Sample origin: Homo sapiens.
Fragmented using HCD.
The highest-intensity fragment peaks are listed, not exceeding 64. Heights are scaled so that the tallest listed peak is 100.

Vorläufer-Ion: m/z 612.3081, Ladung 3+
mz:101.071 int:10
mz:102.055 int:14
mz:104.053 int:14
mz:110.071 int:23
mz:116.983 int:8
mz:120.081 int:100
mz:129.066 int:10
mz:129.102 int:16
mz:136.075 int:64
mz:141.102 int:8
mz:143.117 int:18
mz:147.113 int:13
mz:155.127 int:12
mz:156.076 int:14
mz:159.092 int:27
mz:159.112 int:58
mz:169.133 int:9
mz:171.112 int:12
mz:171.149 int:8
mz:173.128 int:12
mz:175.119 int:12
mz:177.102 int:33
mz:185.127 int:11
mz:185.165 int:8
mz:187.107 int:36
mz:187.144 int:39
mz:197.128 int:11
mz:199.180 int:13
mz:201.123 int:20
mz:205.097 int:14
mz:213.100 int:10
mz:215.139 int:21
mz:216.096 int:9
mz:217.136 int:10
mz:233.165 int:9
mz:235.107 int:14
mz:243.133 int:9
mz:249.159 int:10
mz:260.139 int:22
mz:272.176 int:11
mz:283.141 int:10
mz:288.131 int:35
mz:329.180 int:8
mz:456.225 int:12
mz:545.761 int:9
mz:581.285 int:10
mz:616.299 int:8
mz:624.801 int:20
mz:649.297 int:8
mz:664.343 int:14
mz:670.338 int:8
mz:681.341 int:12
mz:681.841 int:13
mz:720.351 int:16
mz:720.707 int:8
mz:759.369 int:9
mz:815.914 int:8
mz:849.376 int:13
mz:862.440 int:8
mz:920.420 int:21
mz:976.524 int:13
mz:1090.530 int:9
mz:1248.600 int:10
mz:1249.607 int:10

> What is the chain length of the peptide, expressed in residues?
Residues: 18.

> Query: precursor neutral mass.
1833.902 Da [(m/z − 1.00728) × 3].

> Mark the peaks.
159.112: a2; 187.107: b2; 159.092: W immonium; 110.071: H immonium; 920.420: y9; 624.801: y13++; 720.351: y7; 102.055: E immonium; 156.076: y1; 681.841: b14-H2O++; 849.376: y8; 681.341: y14++; 456.225: b4-H2O; 581.285: y12++; 213.100: y2; 1249.607: y13 iso1; 1248.600: y13; 545.761: y11++; 1090.530: y11; 216.096: internal SAG; 649.297: y6; 329.180: internal ISAG; 815.914: y16-H2O++

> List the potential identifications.
SVTWISAGLAEAGHLEGH 0.99